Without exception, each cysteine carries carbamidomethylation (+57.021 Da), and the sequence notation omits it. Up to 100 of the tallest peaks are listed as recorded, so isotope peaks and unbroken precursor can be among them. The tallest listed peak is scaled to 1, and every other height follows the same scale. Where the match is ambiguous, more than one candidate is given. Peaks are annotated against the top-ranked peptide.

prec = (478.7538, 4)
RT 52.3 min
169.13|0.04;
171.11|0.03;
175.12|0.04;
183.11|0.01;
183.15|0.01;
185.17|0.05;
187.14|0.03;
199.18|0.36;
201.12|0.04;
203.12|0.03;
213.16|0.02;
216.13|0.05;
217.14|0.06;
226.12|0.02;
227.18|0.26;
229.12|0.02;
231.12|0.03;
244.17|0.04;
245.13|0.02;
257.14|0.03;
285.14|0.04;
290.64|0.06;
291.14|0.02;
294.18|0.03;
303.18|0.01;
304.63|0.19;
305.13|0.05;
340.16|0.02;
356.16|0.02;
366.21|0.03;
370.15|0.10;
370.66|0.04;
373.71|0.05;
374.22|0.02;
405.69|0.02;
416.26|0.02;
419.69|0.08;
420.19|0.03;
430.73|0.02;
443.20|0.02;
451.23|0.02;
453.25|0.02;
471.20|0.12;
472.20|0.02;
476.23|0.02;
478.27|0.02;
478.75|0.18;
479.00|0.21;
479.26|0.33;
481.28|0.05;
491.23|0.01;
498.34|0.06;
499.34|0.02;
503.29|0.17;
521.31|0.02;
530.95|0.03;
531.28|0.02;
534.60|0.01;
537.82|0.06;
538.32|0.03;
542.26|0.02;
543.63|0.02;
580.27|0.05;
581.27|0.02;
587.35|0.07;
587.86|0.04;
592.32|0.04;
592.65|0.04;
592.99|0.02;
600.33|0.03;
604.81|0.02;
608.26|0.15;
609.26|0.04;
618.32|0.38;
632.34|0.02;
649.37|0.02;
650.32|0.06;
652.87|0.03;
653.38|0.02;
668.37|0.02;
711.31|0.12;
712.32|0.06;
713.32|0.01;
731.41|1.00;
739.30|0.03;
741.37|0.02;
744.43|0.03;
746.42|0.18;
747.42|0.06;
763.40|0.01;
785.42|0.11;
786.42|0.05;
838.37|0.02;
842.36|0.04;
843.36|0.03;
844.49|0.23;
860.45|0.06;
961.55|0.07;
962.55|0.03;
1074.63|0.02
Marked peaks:
257.14 a2
285.14 b2
294.18 y2
304.63 b5^2
305.13 b5^2 iso1
340.16 int(PQN)
370.15 b6^2
370.66 b6^2 iso1
373.71 y6^2
374.22 y6^2 iso1
419.69 b7^2
420.19 b7^2 iso1
443.20 a4
453.25 int(PQNL)
471.20 b4
472.20 b4 iso1
476.23 b8^2
478.75 precursor^4
479.00 precursor^4 iso1
479.26 precursor^4 iso2
481.28 y8^2
521.31 y4
537.82 y9^2
538.32 y9^2 iso1
580.27 a5
581.27 a5 iso1
587.35 y10^2
587.86 y10^2 iso1
592.32 y15^3
592.65 y15^3 iso1
592.99 y15^3 iso2
608.26 b5
609.26 b5 iso1
632.34 y5-17
649.37 y5
652.87 y11^2
653.38 y11^2 iso1
739.30 b6
746.42 y6
747.42 y6 iso1
838.37 b7
961.55 y8
962.55 y8 iso1
1074.63 y9
Sequence: HFGEHMVISKPQNLFK
Confidence in the match: 0.99
PTMs: none
Elemental formula: C88H134N24O22S
Calculated mass: 1910.9825 Da
Backbone bonds with an ion: 11 of 15
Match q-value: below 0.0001
Protein match: Myb-binding protein 1A isoform X3 (Mybbp1a, A0A9J7GDD4)
Position in protein: 331-346
Species: Cricetulus griseus
Probable co-eluting peptide: ILIDSIQR, 2+, precursor 479.29. Ions: y1 175.12, b2 227.18, y2 303.18, y3 416.26, y4 503.29, y5 618.32, y6 731.41, y7 844.49

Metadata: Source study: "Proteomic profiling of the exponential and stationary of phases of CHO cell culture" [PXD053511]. Sample source (organism): Cricetulus griseus. Recorded for this sample: strain: CHO-K1GS (non-antibody producing); material: cell pellet; medium: CD FortiCHO with 4 mM L-glutamine; treatment: cycloheximide before harvest; dose: 100 µg/ml for 5 min; time: 96 h (exponential phase). The protein sample was treated with trypsin for digestion. Measured on Orbitrap Eclipse (HCD).